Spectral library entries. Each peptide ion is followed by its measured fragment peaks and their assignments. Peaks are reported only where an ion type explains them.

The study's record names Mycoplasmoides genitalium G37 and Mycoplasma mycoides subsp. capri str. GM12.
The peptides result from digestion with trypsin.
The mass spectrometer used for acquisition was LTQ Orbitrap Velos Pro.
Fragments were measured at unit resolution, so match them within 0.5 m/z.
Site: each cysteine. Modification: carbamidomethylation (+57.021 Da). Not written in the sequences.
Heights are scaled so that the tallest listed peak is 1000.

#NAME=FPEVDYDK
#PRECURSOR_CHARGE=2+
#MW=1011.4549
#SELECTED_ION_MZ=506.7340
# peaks
217.23 (42) "a2"; 374.29 (34) "b3";
425.25 (157) "y3"; 433.39 (1000) "y7++";
497.48 (554) "prec-H2O++"; 540.36 (61) "y4";
588.33 (192) "b5"; 589.48 (40) "b5 13C";
639.38 (117) "y5"; 640.53 (43) "y5 13C";
768.46 (445) "y6"; 769.58 (171) "y6 13C";
865.54 (634) "y7"; 866.61 (325) "y7 13C"
Probability: 0.99